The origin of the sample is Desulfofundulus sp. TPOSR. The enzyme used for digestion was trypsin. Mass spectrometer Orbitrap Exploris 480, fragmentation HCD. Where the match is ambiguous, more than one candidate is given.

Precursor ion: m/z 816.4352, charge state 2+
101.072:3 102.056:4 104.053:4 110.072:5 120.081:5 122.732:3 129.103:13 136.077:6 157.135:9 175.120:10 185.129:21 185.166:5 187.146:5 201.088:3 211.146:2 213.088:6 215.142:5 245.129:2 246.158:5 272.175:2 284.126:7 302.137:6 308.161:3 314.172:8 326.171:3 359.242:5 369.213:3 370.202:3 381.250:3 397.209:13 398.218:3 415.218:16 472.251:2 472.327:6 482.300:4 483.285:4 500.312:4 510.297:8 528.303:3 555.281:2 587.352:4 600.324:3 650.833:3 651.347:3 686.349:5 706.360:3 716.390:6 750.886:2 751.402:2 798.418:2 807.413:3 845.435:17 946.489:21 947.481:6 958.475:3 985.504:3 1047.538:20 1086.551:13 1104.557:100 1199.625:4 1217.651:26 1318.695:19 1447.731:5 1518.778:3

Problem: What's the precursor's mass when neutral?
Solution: The value is 1630.856 Da, the product of (m/z − 1.00728) and 2.

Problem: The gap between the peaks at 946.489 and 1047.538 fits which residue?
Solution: A gap of 101.049 fits threonine (T), residue mass 101.048.

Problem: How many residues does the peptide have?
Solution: 15 residues long.

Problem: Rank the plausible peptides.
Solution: LAETLGTTEEDILAR (confidence 99%)

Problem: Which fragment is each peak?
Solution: y10 1104.56, y11 1217.65, b2 185.13, y8 946.49, y9 1047.54, y12 1318.70, y7 845.44, b4 415.22, b4-H2O 397.21, y10-H2O 1086.55, y1 175.12, a2 157.14, b5-H2O 510.30, b3 314.17, int(AET-H2O) 284.13, y6 716.39, int(AET) 302.14, y4 472.33, y13 1447.73, y3 359.24, int(TL-CO) 187.15, int(TL) 215.14, y2 246.16, y5 587.35, y11-H2O 1199.63, imm E 102.06, a5 500.31, int(AE) 201.09, y11-H2O²⁺ 600.32, y14 1518.78, b5 528.30, y14-H2O²⁺ 750.89

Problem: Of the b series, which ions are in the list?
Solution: b2, b3, b4 and b5.

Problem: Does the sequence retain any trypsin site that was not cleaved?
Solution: No site was missed.